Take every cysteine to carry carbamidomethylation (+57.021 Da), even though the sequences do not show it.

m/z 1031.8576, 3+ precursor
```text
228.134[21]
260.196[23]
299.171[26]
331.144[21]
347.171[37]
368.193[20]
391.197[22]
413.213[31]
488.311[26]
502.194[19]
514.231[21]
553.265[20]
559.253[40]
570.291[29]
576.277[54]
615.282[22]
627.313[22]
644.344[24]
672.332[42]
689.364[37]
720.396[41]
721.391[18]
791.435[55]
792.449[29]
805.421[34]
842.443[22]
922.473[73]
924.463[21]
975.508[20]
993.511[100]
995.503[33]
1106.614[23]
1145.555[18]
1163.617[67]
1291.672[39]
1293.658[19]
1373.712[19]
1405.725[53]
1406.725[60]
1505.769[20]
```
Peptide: ANLNYIGLDGNIGCLVN[+0.9840]GAGLAMATMDIIK
Match confidence: 0.85
Alternative assignments: ANLNYIGLDGNIGCLVNGAGLAMATMDIIK via the M+1 peak [0.10]
Modifications: deamidation on N17
Elemental formula: C133H221N35O43S3
Calculated monoisotopic mass: 3092.5345 Da
Mass error: +5.3 ppm
Explained intensity: 67%
Source protein: Succinate--CoA ligase [ADP-forming] subunit beta, mitochondrial (SUCLA2, Q9P2R7)
Precursor neutral mass: 3092.551 Da
Peak labels (top candidate):
```text
228.134[21] [int NL]
260.196[23] [y2]
299.171[26] [b3]
331.144[21] [int IGC]
347.171[37] [?]
368.193[20] [?]
391.197[22] [int LNY]
413.213[31] [b4]
488.311[26] [y4]
502.194[19] [?]
514.231[21] [?]
553.265[20] [?]
559.253[40] [b5-NH3]
570.291[29] [?]
576.277[54] [b5]
615.282[22] [?]
627.313[22] [?]
644.344[24] [?]
672.332[42] [b6-NH3]
689.364[37] [b6]
720.396[41] [y6]
721.391[18] [?]
791.435[55] [y7]
792.449[29] [?]
805.421[34] [?]
842.443[22] [b8-NH3]
922.473[73] [y8]
924.463[21] [?]
975.508[20] [y9-H2O]
993.511[100] [y9]
995.503[33] [?]
1106.614[23] [y10]
1145.555[18] [b11]
1163.617[67] [y11]
1291.672[39] [y13]
1293.658[19] [?]
1373.712[19] [?]
1405.725[53] [?]
1406.725[60] [y14]
1505.769[20] [y15]
```

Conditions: Sample species: Homo sapiens. Experimental condition: material: cell line; strain: JHOS4. The digestion used trypsin. Fragmentation was done with HCD.